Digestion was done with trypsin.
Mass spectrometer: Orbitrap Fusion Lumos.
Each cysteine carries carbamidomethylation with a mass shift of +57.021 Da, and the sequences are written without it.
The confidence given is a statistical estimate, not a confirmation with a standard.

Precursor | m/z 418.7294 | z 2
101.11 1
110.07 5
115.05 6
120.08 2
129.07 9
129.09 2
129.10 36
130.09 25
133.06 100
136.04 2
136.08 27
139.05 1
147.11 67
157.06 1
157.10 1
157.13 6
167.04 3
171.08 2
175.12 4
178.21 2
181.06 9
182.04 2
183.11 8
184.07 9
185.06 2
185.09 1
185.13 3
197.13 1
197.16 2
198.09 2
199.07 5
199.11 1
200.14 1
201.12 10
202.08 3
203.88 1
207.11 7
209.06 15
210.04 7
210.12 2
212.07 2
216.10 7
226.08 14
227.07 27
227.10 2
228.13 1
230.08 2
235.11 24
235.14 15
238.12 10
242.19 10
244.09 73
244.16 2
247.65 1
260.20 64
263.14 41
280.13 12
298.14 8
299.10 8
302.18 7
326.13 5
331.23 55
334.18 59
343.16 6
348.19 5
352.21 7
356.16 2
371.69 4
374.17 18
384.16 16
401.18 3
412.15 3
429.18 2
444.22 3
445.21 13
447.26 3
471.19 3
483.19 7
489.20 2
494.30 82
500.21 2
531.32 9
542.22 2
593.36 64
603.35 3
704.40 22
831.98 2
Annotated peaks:
147.11	y(1) +K
260.20	y(2) +L
331.23	y(3) +A
494.30	y(4) +Y
247.65	y(4)^2
593.36	y(5) +V
244.09	b(2) +DQ
343.16	b(3) +V
129.10	y(1)-H2O
130.09	y(1)-NH3
242.19	y(2)-H2O
704.40	y(6)-NH3
226.08	b(2)-H2O
227.07	b(2)-NH3
326.13	b(3)-NH3
489.20	b(4)-NH3
216.10	a(2)
157.13	int(AL-CO)
185.13	int(AL)
200.14	int(QV-CO)
207.11	int(YA-CO)
228.13	int(QV)
235.11	int(YA)
235.14	int(VY-CO)
263.14	int(VY)
334.18	int(VYA)
348.19	int(YAL)
447.26	int(VYAL)
101.11	immonium K
136.08	immonium Y
Best hit: DQVYALK
Confidence: confident, 99%
Next best: none in contention
PTMs: none
Precursor error: +0.3 ppm
Intensity explained: 67%
Bond coverage: 5 of 6
Neutral mass: 835.444 Da
Residues whose order the peaks leave open: D1-Q2